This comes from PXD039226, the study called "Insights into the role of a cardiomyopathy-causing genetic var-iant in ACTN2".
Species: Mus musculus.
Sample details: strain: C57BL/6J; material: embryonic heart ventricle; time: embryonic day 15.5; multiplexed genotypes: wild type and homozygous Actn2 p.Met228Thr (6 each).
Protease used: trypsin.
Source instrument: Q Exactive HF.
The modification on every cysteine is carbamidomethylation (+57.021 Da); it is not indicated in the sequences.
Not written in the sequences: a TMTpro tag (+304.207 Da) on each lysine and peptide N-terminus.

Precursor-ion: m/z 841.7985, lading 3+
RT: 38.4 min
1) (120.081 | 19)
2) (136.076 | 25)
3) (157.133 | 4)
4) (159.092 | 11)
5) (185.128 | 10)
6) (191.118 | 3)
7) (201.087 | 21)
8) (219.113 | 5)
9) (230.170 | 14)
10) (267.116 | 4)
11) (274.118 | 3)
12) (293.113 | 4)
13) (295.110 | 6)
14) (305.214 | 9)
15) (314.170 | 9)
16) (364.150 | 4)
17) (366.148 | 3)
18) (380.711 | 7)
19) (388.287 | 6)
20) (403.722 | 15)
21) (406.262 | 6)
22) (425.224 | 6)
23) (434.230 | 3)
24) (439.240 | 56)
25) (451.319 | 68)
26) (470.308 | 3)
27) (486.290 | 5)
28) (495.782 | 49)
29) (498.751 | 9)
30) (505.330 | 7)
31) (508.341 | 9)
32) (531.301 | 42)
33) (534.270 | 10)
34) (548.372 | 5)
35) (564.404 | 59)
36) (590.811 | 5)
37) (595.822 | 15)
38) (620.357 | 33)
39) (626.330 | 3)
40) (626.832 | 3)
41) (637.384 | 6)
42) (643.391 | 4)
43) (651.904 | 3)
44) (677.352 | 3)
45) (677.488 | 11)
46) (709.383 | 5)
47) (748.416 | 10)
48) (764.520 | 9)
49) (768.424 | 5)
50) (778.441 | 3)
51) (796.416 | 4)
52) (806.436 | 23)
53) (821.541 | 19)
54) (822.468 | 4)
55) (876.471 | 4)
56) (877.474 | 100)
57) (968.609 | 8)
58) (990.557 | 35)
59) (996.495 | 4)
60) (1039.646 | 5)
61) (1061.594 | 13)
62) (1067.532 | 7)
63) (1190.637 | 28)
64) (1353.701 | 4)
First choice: TVDWALAEYMAFGSLLK
Match confidence: secure, 99%
Modified residues: only the fixed ones; Elemental formula: C106[13C]14H185N21[15N]4O31S; Matched intensity: 63%; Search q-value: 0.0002; Observed mass: 2522.374 Da
Fragment matches:
| m/z | ion |
|---|---|
| 120.081 | F immonium |
| 136.076 | Y immonium |
| 157.133 | int(AL-CO) |
| 159.092 | W immonium |
| 185.128 | int(AL) |
| 191.118 | int(AF-CO) |
| 201.087 | int(AE) |
| 219.113 | int(AF) |
| 267.116 | int(YM-CO) |
| 293.113 | int(EY) |
| 295.110 | int(YM) |
| 305.214 | cleaved tag |
| 314.170 | int(LAE) |
| 364.150 | int(AEY) |
| 366.148 | int(YMA) |
| 406.262 | b1 |
| 451.319 | y1 |
| 505.330 | b2 |
| 564.404 | y2 |
| 620.357 | b3 |
| 677.488 | y3 |
| 764.520 | y4 |
| 778.441 | a4 |
| 806.436 | b4 |
| 821.541 | y5 |
| 877.474 | b5 |
| 968.609 | y6 |
| 990.557 | b6 |
| 1039.646 | y7 |
| 1061.594 | b7 |
| 1190.637 | b8 |
| 1353.701 | b9 |